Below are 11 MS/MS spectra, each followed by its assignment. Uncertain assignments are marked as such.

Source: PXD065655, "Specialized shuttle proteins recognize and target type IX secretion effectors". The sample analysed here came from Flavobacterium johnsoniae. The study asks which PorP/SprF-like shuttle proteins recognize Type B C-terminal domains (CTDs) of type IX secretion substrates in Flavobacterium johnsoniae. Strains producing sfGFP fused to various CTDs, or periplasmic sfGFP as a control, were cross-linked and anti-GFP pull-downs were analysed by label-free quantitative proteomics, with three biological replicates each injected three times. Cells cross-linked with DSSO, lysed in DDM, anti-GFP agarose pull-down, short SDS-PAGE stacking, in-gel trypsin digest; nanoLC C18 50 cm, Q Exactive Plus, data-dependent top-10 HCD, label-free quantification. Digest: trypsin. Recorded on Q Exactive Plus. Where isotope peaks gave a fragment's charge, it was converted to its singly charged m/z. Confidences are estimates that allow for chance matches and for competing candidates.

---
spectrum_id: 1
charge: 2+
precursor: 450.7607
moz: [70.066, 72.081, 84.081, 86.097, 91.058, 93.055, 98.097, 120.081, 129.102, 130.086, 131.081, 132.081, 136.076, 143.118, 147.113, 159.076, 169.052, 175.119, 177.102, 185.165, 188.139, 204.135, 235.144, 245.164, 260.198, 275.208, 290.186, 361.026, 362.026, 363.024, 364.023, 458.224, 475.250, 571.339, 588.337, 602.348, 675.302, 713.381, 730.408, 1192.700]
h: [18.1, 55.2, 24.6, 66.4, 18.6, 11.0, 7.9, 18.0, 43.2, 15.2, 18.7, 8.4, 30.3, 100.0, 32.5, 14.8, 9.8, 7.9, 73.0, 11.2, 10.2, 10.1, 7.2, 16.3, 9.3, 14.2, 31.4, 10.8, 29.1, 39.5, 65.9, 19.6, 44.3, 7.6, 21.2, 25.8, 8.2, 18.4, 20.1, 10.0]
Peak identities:
- y1, 147.113
- y2, 260.198
- y5, 602.348
- y6, 730.408
- y1-H2O, 129.102
- y1-NH3, 130.086
- y6-NH3, 713.381
- a1, 143.118
- immonium V, 72.081
- immonium K-NH3, 84.081
- immonium L/I, 86.097
Interpretation: (+57.02)-LQNEVLK 90%
PTMs: carbamidomethylation on the N-terminus; Precursor error: -0.9 ppm; Intensity explained: 41%

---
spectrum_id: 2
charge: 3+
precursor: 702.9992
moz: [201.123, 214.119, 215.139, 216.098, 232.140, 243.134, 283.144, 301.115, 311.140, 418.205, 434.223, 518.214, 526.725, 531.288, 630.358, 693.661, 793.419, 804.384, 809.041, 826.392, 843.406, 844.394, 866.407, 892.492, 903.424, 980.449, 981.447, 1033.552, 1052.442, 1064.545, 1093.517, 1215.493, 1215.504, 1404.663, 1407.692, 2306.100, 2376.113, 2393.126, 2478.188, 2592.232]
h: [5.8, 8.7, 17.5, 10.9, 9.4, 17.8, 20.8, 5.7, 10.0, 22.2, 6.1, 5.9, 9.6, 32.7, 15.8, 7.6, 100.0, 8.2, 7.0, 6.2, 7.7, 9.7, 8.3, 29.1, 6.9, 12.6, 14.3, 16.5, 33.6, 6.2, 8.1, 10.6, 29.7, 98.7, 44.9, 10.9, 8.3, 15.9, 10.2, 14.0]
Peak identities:
- y4, 418.205
- y5, 531.288
- y6, 630.358
- y7, 793.419
- y8, 892.492
- b9, 1052.442
- b9²⁺, 526.725
- b10, 1215.504
- b9-NH3²⁺, 518.214
Interpretation: DVEH(+57.02)ANTNNYVYVIGADR 15% or DVE(+57.02)HANTNNYVYVIGADR 10% or D(+57.02)VEHANTNNYVYVIGADR 10% or anything else 65%

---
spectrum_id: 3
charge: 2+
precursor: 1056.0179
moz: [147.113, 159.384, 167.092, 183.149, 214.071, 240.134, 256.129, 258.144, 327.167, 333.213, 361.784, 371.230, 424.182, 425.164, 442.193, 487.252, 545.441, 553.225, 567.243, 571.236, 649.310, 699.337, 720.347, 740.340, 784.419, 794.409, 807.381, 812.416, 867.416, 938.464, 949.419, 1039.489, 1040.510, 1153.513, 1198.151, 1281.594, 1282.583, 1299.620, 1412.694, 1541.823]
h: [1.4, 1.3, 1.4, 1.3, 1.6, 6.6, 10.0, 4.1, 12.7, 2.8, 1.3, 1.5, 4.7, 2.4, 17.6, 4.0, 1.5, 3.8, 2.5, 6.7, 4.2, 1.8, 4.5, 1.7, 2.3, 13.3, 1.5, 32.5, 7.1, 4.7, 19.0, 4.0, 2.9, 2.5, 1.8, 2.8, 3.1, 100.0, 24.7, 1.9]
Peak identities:
- y1, 147.113
- y3, 333.213
- y6, 649.310
- y7, 720.347
- y8, 867.416
- y9, 938.464
- y10, 1039.489
- y12, 1299.620
- y13, 1412.694
- b2, 256.129
- b3, 327.167
- b4, 442.193
- b5, 571.236
- b6, 699.337
- b7, 812.416
- y12-H2O, 1281.594
- y12-NH3, 1282.583
- b4-H2O, 424.182
- b4-NH3, 425.164
- b5-H2O, 553.225
- b7-H2O, 794.409
- a7, 784.419
- EK-H2O internal, 240.134
- EK internal, 258.144
- EKL internal, 371.230
Interpretation: (+27.99)-INADEKLPYTAFANSDSVK 90%
PTMs: formylation on the N-terminus; Precursor error: -0.3 ppm; Intensity explained: 86%

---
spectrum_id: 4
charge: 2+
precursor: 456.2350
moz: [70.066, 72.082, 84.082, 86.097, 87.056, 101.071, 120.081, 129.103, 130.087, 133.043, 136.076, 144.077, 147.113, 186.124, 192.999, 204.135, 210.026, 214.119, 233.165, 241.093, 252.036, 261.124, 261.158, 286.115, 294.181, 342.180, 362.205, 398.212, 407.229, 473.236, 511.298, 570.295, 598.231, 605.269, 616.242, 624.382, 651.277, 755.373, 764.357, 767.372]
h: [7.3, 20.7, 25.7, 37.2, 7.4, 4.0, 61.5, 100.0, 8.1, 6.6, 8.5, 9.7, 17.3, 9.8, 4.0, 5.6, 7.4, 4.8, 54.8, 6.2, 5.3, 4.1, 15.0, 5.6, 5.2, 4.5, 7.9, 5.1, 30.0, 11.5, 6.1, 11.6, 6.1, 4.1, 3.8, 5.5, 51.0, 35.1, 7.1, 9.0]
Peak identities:
- y1, 147.113
- y3, 407.229
- y4, 570.295
- y6, 755.373
- b2, 214.119
- b3, 342.180
- y1-NH3, 130.087
- a1, 129.103
- a2, 186.124
- YP internal, 261.124
- immonium P, 70.066
- immonium V, 72.082
- immonium K-NH3, 84.082
- immonium Q, 101.071
- immonium Y, 136.076
Interpretation: (+57.02)-VGQYPYK 85% or anything else 15%
PTMs: carbamidomethylation on the N-terminus; Precursor error: +0.6 ppm; Intensity explained: 46%

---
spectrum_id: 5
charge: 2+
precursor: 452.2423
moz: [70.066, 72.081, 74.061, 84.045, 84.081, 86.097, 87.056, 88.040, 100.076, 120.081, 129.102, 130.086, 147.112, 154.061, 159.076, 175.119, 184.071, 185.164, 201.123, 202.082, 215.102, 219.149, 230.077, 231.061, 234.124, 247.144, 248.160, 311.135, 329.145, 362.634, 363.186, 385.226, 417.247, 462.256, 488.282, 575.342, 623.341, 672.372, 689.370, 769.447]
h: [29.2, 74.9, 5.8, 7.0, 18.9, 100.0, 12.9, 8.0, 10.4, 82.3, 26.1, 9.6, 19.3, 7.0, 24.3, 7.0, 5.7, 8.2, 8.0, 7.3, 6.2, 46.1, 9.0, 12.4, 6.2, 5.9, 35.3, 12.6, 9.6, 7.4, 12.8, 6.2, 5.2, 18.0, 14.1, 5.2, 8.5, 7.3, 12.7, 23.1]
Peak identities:
- y1, 147.112
- y2, 248.160
- y3, 363.186
- y4, 462.256
- y5, 575.342
- b2, 215.102
- b3, 329.145
- y1-H2O, 129.102
- y1-NH3, 130.086
- b3-H2O, 311.135
- a1, 100.076
- SN-H2O internal, 184.071
- SN internal, 202.082
- immonium V, 72.081
- immonium T, 74.061
- immonium K-NH3, 84.081
- immonium L/I, 86.097
- immonium N, 87.056
- immonium D, 88.040
Interpretation: (+27.99)-VSNLVDTK 70% or VS(+27.99)NLVDTK 15%

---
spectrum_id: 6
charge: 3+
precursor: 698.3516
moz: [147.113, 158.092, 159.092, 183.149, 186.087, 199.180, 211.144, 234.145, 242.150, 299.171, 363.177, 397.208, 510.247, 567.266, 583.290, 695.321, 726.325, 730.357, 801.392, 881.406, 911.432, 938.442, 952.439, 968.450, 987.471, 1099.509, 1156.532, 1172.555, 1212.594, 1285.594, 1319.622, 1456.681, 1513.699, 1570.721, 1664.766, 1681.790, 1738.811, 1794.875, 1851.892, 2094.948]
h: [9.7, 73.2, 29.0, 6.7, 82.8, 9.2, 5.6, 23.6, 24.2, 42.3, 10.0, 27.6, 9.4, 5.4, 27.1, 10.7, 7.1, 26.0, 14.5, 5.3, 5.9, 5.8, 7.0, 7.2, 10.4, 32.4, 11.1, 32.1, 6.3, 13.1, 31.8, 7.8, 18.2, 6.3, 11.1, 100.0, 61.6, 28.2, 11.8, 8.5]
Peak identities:
- y1, 147.113
- y2, 234.145
- y3, 397.208
- y4, 583.290
- y5, 730.357
- y6, 801.392
- y7, 987.471
- y9, 1172.555
- y10, 1319.622
- y11, 1456.681
- y12, 1513.699
- y14, 1681.790
- y15, 1794.875
- b2, 186.087
- b3, 299.171
- y14-NH3, 1664.766
- a2, 158.092
- LP-CO internal, 183.149
- LP internal, 211.144
- PAGH internal, 363.177
- PAGHF internal, 510.247
- immonium W, 159.092
Interpretation: (+57.02)-GAILPAGHFANWAFWYSK 75% or anything else 25%

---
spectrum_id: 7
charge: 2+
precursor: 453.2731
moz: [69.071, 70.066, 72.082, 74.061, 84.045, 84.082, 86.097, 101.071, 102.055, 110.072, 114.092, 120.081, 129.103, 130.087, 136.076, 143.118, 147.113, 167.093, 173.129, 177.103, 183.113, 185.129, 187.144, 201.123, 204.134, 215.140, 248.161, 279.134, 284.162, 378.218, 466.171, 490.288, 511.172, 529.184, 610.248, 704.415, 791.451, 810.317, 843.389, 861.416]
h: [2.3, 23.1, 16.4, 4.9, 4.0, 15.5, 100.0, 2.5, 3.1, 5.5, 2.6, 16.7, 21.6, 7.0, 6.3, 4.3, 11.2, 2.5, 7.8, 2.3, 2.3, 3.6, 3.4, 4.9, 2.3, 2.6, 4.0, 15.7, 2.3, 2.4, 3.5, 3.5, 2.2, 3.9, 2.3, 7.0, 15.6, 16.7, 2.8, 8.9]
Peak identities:
- y1, 147.113
- y2, 248.161
- y4, 490.288
- y6, 704.415
- y7, 791.451
- b2, 201.123
- y1-H2O, 129.103
- y1-NH3, 130.087
- b2-H2O, 183.113
- b3-H2O, 284.162
- a2, 173.129
- TL-CO internal, 187.144
- TL internal, 215.140
- immonium T, 74.061
- immonium E-H2O, 84.045
- immonium K-NH3, 84.082
- immonium L/I, 86.097
- immonium E, 102.055
Interpretation: ISTLLETK selected as M+1 99%
PTMs: none; Intensity explained: 60%

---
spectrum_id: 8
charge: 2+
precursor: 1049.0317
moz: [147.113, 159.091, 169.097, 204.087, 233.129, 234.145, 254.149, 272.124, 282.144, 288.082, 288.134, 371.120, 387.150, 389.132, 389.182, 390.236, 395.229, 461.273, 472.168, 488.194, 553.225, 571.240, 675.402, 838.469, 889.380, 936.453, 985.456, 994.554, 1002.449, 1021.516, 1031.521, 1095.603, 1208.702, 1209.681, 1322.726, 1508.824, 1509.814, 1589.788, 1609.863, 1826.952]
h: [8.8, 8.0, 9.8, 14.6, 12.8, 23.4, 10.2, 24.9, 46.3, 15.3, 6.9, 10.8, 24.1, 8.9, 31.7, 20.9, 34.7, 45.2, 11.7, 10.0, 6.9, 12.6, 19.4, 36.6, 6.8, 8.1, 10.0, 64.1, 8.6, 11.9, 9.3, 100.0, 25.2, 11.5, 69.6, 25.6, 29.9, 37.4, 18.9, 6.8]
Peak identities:
- y1, 147.113
- y2, 234.145
- y4, 390.236
- y5, 461.273
- y7, 675.402
- y8, 838.469
- y10, 994.554
- y11, 1095.603
- y12, 1208.702
- y13, 1322.726
- y14, 1508.824
- y15, 1609.863
- b2, 272.124
- b3, 387.150
- b4, 488.194
- b7, 889.380
- b8, 1002.449
- b5-H2O, 571.240
- D(+57.02)D internal, 288.082
- TW internal, 288.134
- D(+57.02)DT-H2O internal, 371.120
- D(+57.02)DT internal, 389.132
- TTW internal, 389.182
- immonium W, 159.091
Interpretation: VD(+57.02)DTTWNLTGVYTIAGVSK 45% or (+57.02)-VDDTTWNLTGVYTIAGVSK 25% or anything else 30%

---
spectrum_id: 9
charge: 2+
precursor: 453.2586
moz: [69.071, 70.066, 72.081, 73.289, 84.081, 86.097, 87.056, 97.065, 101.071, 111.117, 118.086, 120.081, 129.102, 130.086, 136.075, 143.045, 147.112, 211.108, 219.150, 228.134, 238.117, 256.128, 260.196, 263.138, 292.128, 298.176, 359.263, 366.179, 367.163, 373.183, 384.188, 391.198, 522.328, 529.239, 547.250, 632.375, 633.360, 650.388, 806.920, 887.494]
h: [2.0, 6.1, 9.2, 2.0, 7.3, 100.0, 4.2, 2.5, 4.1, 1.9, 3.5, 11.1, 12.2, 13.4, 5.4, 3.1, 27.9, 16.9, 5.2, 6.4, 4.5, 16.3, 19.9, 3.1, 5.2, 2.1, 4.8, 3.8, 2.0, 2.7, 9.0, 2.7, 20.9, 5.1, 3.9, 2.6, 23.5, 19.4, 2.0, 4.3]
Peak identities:
- y1, 147.112
- y2, 260.196
- y3, 359.263
- y4, 522.328
- y5, 650.388
- b1, 143.045
- b2, 256.128
- b3, 384.188
- b4, 547.250
- y1-H2O, 129.102
- y1-NH3, 130.086
- y5-NH3, 633.360
- b2-H2O, 238.117
- b3-H2O, 366.179
- b3-NH3, 367.163
- b4-H2O, 529.239
- a2, 228.134
- YV internal, 263.138
- QY internal, 292.128
- QYV internal, 391.198
- immonium V, 72.081
- immonium K-NH3, 84.081
- immonium L/I, 86.097
- immonium N, 87.056
- immonium Q, 101.071
- immonium Y, 136.075
Interpretation: (+27.99)-NIQYVLK 80% or anything else 20%

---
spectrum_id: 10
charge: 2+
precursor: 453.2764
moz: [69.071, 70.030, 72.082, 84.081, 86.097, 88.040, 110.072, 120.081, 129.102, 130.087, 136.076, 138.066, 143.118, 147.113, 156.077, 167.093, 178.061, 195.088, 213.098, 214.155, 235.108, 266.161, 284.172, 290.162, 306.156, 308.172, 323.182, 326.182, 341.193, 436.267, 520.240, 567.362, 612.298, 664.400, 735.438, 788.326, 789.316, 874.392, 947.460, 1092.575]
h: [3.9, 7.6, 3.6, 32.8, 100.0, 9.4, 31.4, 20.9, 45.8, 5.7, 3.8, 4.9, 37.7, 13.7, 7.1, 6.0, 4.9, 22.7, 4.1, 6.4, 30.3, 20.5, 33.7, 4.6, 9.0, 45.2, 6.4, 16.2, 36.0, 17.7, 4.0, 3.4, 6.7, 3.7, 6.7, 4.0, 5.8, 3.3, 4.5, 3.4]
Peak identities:
- y1, 147.113
- y5, 664.400
- y6, 735.438
- y1-H2O, 129.102
- y1-NH3, 130.087
- a1, 143.118
- a2, 214.155
- immonium K-NH3, 84.081
- immonium L/I, 86.097
- immonium Y, 136.076
Interpretation: (+57.02)-LAQIYLK 60% or anything else 40%

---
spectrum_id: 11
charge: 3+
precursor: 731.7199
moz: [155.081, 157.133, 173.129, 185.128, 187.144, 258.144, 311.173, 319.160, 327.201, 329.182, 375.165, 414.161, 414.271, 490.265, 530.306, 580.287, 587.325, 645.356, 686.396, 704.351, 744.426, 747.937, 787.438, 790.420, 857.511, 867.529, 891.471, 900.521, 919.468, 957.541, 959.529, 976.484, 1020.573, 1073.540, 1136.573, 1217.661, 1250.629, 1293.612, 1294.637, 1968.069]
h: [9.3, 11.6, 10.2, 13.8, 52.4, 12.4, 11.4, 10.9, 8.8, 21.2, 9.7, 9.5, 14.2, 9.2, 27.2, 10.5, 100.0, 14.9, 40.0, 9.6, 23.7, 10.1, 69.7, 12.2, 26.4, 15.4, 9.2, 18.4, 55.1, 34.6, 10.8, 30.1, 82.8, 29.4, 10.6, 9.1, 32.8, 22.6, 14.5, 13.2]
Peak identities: no ion series assigned
Interpretation: not identified